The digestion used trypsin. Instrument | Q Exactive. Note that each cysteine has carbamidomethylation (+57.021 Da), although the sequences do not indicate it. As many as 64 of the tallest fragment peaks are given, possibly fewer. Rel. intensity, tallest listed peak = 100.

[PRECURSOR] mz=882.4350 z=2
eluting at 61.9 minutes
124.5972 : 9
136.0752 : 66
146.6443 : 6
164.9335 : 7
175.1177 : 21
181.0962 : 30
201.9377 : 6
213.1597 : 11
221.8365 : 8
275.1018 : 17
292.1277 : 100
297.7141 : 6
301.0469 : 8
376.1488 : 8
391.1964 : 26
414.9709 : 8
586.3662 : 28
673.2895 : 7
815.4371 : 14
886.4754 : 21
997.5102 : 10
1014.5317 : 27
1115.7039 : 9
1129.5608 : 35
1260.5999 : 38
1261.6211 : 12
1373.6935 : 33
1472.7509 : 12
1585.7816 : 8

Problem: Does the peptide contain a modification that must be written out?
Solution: Nope.

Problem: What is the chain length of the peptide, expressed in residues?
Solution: Its length is 15 residues.

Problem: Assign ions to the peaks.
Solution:
- 136.0752: immonium Y
- 175.1177: y1
- 213.1597: int. VL
- 275.1018: b2-17
- 292.1277: b2
- 391.1964: b3
- 586.3662: y5
- 815.4371: y7
- 886.4754: y8
- 997.5102: y9-17
- 1014.5317: y9
- 1129.5608: y10
- 1260.5999: y11
- 1373.6935: y12
- 1472.7509: y13

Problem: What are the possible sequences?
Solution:
- YQVLMDQANDQVALR: 0.99

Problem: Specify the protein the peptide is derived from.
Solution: Putative Permease, YjgP/YjgQ family (NITMOv2_1859, A0A0K2GBN2), residues 195 to 209.

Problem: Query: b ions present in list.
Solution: b2 and b3.

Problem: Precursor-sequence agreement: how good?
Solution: The calculated m/z is 882.4409, so the error is -6.7 ppm.